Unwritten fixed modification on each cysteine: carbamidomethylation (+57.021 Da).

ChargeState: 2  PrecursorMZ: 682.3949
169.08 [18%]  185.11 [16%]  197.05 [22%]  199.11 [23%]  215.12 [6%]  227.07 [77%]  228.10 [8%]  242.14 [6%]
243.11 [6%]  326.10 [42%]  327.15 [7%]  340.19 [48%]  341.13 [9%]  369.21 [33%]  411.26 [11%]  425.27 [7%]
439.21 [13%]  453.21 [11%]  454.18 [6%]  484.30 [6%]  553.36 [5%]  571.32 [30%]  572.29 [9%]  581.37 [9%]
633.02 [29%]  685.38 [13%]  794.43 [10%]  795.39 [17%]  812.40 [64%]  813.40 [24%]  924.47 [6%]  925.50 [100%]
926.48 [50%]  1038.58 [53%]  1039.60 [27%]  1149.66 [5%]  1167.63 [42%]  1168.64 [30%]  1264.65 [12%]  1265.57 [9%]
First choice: VPEILQLSDALR[Label:13C(6)15N(4)]
Assignment confidence: secure
Runners-up: none
Monoisotopic mass: 1362.7746 Da
Explained intensity: 74%
Backbone bonds with an ion: 9 of 11
Observed mass: 1362.775 Da
Stretches of unproven order: Q6-L7, A10-L11
Interpreted peaks: 169.08 a2, 185.11 y1, 197.05 b2, 326.10 b3, 369.21 y3, 411.26 a4, 439.21 b4, 484.30 y4, 553.36 y5-H2O, 571.32 y5, 572.29 y5 isotope, 633.02 y11 2+, 794.43 y7-H2O, 795.39 y7-NH3, 812.40 y7, 813.40 y7 isotope, 925.50 y8, 926.48 y8 isotope, 1038.58 y9, 1039.60 y9 isotope, 1149.66 y10-H2O, 1167.63 y10, 1168.64 y10 isotope, 1264.65 y11, 1265.57 y11 isotope

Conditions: The material is from Homo sapiens. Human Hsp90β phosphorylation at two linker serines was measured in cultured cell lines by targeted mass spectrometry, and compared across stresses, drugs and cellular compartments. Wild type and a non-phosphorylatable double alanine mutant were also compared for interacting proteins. Which instrument? Orbitrap Fusion. MS2 resolution: low (0.5 m/z tolerance).